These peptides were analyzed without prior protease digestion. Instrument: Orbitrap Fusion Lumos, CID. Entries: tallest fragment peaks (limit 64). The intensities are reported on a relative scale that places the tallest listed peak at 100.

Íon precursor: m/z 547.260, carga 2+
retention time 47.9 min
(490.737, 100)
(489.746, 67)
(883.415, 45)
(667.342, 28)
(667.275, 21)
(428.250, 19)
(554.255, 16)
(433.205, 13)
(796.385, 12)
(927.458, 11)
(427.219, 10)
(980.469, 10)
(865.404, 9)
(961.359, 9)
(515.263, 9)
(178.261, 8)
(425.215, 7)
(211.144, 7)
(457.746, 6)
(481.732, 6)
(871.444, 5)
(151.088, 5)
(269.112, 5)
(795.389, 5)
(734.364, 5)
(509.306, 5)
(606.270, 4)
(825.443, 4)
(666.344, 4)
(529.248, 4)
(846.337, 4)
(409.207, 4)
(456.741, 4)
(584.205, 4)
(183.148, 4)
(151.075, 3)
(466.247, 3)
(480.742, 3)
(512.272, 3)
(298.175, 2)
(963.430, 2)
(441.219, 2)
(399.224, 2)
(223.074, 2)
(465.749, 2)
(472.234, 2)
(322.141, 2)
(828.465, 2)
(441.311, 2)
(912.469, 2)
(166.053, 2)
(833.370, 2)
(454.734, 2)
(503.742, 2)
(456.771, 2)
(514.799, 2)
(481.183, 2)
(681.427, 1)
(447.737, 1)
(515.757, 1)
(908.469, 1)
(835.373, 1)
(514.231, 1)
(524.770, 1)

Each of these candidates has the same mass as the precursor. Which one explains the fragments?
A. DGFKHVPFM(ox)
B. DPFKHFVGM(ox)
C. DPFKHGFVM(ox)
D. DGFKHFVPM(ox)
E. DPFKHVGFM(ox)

B, peptide DPFKHFVGM(ox). Per candidate, the matched b and y ions number 2 for A, 8 for B, 5 for C, 2 for D and 5 for E.

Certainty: 99%
Interpreted peaks: {"y8(2+)": 489.75, "b7-H2O(2+)": 427.22, "p-CH4SO(2+)": 515.26, "y8-CH4SO(2+)": 457.75, "b7": 871.44, "y6": 734.36, "y5": 606.27, "y7(2+)": 441.22, "y2": 223.07, "y3": 322.14, "y1": 166.05}